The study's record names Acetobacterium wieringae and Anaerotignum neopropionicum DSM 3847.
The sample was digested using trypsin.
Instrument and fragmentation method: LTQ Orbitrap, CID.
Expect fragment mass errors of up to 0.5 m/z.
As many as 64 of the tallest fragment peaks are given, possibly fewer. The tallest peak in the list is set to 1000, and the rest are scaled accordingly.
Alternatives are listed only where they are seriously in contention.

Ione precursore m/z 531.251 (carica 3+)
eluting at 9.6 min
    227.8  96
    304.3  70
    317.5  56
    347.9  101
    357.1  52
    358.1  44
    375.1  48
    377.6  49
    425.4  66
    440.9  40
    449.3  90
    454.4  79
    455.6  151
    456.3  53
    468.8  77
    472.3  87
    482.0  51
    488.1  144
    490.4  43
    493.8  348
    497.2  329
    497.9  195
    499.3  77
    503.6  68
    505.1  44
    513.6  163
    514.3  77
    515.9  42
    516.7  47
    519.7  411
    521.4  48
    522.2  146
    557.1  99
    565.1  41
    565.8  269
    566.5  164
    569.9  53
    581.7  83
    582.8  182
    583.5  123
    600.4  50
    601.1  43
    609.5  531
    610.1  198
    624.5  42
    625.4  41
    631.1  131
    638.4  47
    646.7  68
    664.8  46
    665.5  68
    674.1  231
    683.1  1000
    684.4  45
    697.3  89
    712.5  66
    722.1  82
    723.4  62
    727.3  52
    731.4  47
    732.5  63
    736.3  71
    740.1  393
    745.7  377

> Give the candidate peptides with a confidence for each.
1) LNFSHGSHEEHAAR (secure, 99%)

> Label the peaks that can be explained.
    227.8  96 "b2 or y2-H2O"
    304.3  70 "unassigned"
    317.5  56 "unassigned"
    347.9  101 "unassigned"
    357.1  52 "unassigned"
    358.1  44 "unassigned"
    375.1  48 "b3"
    377.6  49 "unassigned"
    425.4  66 "unassigned"
    440.9  40 "unassigned"
    449.3  90 "unassigned"
    454.4  79 "unassigned"
    455.6  151 "y12³⁺"
    456.3  53 "unassigned"
    468.8  77 "unassigned"
    472.3  87 "unassigned"
    482.0  51 "unassigned"
    488.1  144 "unassigned"
    490.4  43 "unassigned"
    493.8  348 "y13³⁺"
    497.2  329 "y9²⁺"
    497.9  195 "unassigned"
    499.3  77 "unassigned"
    503.6  68 "unassigned"
    505.1  44 "unassigned"
    513.6  163 "unassigned"
    514.3  77 "unassigned"
    515.9  42 "unassigned"
    516.7  47 "unassigned"
    519.7  411 "unassigned"
    521.4  48 "unassigned"
    522.2  146 "unassigned"
    557.1  99 "unassigned"
    565.1  41 "unassigned"
    565.8  269 "y10²⁺"
    566.5  164 "unassigned"
    569.9  53 "unassigned"
    581.7  83 "unassigned"
    582.8  182 "unassigned"
    583.5  123 "unassigned"
    600.4  50 "unassigned"
    601.1  43 "unassigned"
    609.5  531 "y11²⁺"
    610.1  198 "unassigned"
    624.5  42 "unassigned"
    625.4  41 "unassigned"
    631.1  131 "unassigned"
    638.4  47 "unassigned"
    646.7  68 "unassigned"
    664.8  46 "unassigned"
    665.5  68 "unassigned"
    674.1  231 "unassigned"
    683.1  1000 "y12²⁺"
    684.4  45 "unassigned"
    697.3  89 "unassigned"
    712.5  66 "unassigned"
    722.1  82 "unassigned"
    723.4  62 "unassigned"
    727.3  52 "unassigned"
    731.4  47 "unassigned"
    732.5  63 "unassigned"
    736.3  71 "unassigned"
    740.1  393 "y13²⁺"
    745.7  377 "unassigned"

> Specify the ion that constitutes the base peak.
m/z 683.1: y12²⁺, the last 12 residues (FSHGSHEEHAAR), charge 2+.

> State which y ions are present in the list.
y9, y10, y11, y12 and y13.

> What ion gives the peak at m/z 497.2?
m/z 497.2 is identified as y9²⁺, representing the last 9 residues (GSHEEHAAR), charge 2+.

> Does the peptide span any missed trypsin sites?
There are none.